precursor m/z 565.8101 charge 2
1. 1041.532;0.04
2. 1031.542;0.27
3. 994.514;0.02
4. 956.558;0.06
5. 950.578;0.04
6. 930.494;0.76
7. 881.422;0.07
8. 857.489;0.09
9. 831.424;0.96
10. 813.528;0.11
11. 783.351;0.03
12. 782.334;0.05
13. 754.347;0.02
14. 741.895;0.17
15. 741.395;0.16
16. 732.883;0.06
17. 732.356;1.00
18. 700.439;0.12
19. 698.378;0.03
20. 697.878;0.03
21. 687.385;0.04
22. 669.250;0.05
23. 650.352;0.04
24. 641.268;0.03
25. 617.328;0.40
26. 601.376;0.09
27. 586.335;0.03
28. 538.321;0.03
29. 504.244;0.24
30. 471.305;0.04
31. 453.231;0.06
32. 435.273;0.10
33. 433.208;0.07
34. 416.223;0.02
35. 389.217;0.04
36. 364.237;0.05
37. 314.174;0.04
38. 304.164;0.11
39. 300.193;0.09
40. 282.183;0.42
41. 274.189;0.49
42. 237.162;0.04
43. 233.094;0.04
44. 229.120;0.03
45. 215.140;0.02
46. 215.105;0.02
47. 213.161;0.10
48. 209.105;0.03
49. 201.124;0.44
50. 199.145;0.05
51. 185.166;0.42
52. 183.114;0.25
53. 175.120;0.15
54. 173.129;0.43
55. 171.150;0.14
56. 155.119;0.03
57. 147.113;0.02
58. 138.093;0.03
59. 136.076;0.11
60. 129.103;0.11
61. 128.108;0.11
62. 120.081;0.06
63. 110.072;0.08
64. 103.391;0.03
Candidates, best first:
1. VTVVDLAEER (confidence 0.99)
Mods: none | Mass error: +6.8 ppm | Bond coverage: 9 of 9 | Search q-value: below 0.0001 | Protein match: Protein MutL (DEACI_0130, A0A8S0WKN9) | Protein's organism: Acididesulfobacillus acetoxydans | Observed mass: 1129.606 Da | Stretches of unproven order: none
Identified fragments:
1. 1041.532;0.04 <unknown>
2. 1031.542;0.27 <y9>
3. 994.514;0.02 <unknown>
4. 956.558;0.06 <unknown>
5. 950.578;0.04 <unknown>
6. 930.494;0.76 <y8>
7. 881.422;0.07 <unknown>
8. 857.489;0.09 <unknown>
9. 831.424;0.96 <y7>
10. 813.528;0.11 <unknown>
11. 783.351;0.03 <unknown>
12. 782.334;0.05 <unknown>
13. 754.347;0.02 <unknown>
14. 741.895;0.17 <unknown>
15. 741.395;0.16 <unknown>
16. 732.883;0.06 <unknown>
17. 732.356;1.00 <y6>
18. 700.439;0.12 <unknown>
19. 698.378;0.03 <unknown>
20. 697.878;0.03 <unknown>
21. 687.385;0.04 <unknown>
22. 669.250;0.05 <unknown>
23. 650.352;0.04 <unknown>
24. 641.268;0.03 <unknown>
25. 617.328;0.40 <y5>
26. 601.376;0.09 <unknown>
27. 586.335;0.03 <unknown>
28. 538.321;0.03 <unknown>
29. 504.244;0.24 <y4>
30. 471.305;0.04 <unknown>
31. 453.231;0.06 <unknown>
32. 435.273;0.10 <unknown>
33. 433.208;0.07 <y3>
34. 416.223;0.02 <unknown>
35. 389.217;0.04 <unknown>
36. 364.237;0.05 <unknown>
37. 314.174;0.04 <internal-VVD>
38. 304.164;0.11 <y2>
39. 300.193;0.09 <b3>
40. 282.183;0.42 <b3-H2O>
41. 274.189;0.49 <unknown>
42. 237.162;0.04 <unknown>
43. 233.094;0.04 <unknown>
44. 229.120;0.03 <internal-DL>
45. 215.140;0.02 <unknown>
46. 215.105;0.02 <internal-VD>
47. 213.161;0.10 <unknown>
48. 209.105;0.03 <unknown>
49. 201.124;0.44 <b2>
50. 199.145;0.05 <internal-VV>
51. 185.166;0.42 <unknown>
52. 183.114;0.25 <b2-H2O>
53. 175.120;0.15 <y1>
54. 173.129;0.43 <a2>
55. 171.150;0.14 <internal-VV-CO>
56. 155.119;0.03 <unknown>
57. 147.113;0.02 <unknown>
58. 138.093;0.03 <unknown>
59. 136.076;0.11 <unknown>
60. 129.103;0.11 <unknown>
61. 128.108;0.11 <unknown>
62. 120.081;0.06 <unknown>
63. 110.072;0.08 <unknown>
64. 103.391;0.03 <unknown>
Looks chimeric with: LVSGGTDNHLVLVDVR [z=3] - 213.161 -> b2, 274.189 -> y2, 389.217 -> y3, 700.439 -> y6, 813.528 -> y7, 950.578 -> y8

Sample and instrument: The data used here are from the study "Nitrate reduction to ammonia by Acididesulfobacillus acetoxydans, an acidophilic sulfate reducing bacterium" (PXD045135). The biological source of the sample is Acididesulfobacillus acetoxydans. Recorded for this sample: strain: DSM 29876; material: cells; medium: anoxic basal medium with glycerol and yeast extract; time: mid-exponential phase; treatment: nitrate as electron acceptor (20 mM nitrate). Cleavage enzyme: trypsin. The fragmentation method was HCD, and the measurements were made on Orbitrap Exploris 480.